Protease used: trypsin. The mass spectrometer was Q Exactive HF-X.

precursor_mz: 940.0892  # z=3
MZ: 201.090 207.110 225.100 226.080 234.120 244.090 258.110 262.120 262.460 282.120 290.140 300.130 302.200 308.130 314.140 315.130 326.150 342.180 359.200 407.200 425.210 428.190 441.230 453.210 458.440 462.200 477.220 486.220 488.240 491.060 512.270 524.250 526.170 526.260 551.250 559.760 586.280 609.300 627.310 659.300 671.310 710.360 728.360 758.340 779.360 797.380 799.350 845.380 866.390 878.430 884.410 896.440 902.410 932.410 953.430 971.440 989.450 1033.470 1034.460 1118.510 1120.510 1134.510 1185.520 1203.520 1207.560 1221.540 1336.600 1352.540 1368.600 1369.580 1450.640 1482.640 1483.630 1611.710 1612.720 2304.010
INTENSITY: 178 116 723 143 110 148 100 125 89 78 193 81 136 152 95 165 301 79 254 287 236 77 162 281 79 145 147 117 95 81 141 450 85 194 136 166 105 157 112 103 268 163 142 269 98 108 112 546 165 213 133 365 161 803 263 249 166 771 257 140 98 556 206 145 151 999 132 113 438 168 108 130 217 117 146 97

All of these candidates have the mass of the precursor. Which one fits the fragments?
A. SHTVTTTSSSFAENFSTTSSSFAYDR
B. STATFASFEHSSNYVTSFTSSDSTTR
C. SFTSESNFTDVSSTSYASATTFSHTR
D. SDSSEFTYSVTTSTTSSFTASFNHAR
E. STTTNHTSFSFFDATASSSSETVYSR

(A)

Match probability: 0.99
Marked peaks: 1221.54 y11 | 932.41 y8 | 1033.47 y9 | 225.10 b2 | 1134.51 y10 | 845.38 y7 | 524.25 y4 | 1368.60 y12 | 326.15 b3 | 407.20 b4-H2O | 453.21 y3 | 758.34 y6 | 671.31 y5 | 971.44 b10-H2O | 425.21 b4 | 526.26 b5 | 559.76 b11-H2O++ | 989.45 b10 | 315.13 AEN internal | 710.36 b7-H2O | 902.41 b9 | 609.30 b6-H2O | 308.13 b3-H2O | 1207.56 b12 | 1612.72 y14 iso1 | 1203.52 y11-H2O | 462.20 FAEN internal | 728.36 b7 | 1118.51 b11-H2O | 884.41 b9-H2O | 1336.60 b13 | 1482.64 y13 | 262.12 NF internal | 1611.71 y14 | 486.22 b10-H2O++ | 799.35 b15++ | 627.31 b6 | 1450.64 b14 | 797.38 b8-H2O